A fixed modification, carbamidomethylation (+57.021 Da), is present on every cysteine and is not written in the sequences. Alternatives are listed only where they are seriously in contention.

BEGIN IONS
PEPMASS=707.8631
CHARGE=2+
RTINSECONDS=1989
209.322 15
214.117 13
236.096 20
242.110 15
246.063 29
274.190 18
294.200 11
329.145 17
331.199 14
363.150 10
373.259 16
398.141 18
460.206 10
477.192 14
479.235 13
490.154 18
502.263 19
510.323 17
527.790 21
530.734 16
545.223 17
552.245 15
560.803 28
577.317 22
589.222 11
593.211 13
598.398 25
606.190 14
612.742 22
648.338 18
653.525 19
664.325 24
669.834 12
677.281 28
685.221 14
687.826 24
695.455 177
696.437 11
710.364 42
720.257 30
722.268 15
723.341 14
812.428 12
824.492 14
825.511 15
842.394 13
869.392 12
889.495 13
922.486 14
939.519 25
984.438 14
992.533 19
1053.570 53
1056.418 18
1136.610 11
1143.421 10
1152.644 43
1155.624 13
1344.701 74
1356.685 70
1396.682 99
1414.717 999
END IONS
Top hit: MMVNDEPPKVVR
Match confidence: 99%
Calculated monoisotopic mass: 1413.7108 Da | Bonds covered: 8 of 11 | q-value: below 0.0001 | Observed mass: 1413.712 Da | Order not fixed by the main ion series: P8-K9, V11-R12
Annotation:
1414.717,parent
695.455,y6
1053.570,y9
1152.644,y10
720.257,b6
939.519,y8
598.398,y5
274.190,y2
373.259,y3
824.492,y7
922.486,y8-NH3

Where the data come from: Source organism: Flavobacterium johnsoniae. The protein sample was treated with trypsin for digestion. Note that the instrument was timsTOF Pro.